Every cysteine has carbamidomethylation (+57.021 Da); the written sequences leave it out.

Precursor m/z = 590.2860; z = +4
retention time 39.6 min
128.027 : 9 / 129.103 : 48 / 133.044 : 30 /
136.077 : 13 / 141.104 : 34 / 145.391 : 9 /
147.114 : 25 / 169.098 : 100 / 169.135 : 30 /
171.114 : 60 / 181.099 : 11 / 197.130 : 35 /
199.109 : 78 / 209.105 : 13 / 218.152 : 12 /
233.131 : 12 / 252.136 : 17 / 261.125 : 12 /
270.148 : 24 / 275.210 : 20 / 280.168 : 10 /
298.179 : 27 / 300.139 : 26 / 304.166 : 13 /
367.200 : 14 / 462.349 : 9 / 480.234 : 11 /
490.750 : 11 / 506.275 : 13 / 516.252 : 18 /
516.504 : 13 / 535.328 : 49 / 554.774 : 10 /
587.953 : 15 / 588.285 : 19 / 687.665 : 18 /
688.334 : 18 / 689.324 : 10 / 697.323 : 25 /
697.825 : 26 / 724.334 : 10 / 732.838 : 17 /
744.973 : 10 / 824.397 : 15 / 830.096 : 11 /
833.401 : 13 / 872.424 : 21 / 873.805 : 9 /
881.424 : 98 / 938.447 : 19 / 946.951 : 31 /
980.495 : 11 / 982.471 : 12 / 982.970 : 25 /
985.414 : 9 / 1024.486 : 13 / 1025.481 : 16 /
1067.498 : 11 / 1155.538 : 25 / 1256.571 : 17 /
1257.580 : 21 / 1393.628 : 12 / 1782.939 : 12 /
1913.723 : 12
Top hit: VPTPAMPTVAHTMAEECPYKK
ID confidence: 99%
Formula: C103H164N26O31S3
Calculated monoisotopic mass: 2357.1218 Da
Mass error: -2.9 ppm
Cleavages seen: 14 of 20
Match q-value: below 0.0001
Measured neutral mass: 2357.115 Da
Order taken from the database: V1-P2, P7-V9, A14-E15, E16-C17, P18-Y19
Annotated peaks: 129.103: y1-H2O, 133.044: C(cam) immonium, 136.077: Y immonium, 147.114: y1, 169.135: a2, 197.130: b2, 252.136: internal-TPA-H2O, 270.148: internal-TPA, 275.210: y2, 280.168: b3-H2O, 298.179: b3, 300.139: internal-PAM, 367.200: internal-PTPA, 506.275: internal-PTVAH, 535.328: y4, 587.953: y15+++, 588.285: y15+++ 13C, 687.665: y18+++, 697.323: y11++, 697.825: y11++ 13C, 724.334: y12-NH3++, 732.838: y12++, 824.397: y6, 872.424: y15-H2O++, 881.424: y15++, 938.447: y16-NH3++, 946.951: y16++, 982.471: y17++, 982.970: y17++ 13C, 1024.486: y8, 1025.481: y8 13C, 1155.538: y9, 1256.571: y10, 1257.580: y10 13C, 1393.628: y11

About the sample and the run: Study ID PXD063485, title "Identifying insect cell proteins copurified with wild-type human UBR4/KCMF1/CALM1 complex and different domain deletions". This sample is of Trichoplusia ni origin. Sample details: strain: High Five cells; material: purified recombinant human UBR4/KCMF1/CALM1 complex with copurified insect proteins; extract: HisTrap affinity and size-exclusion purification. Proteins were digested with trypsin. MS/MS on Orbitrap Exploris 480, fragmentation by HCD.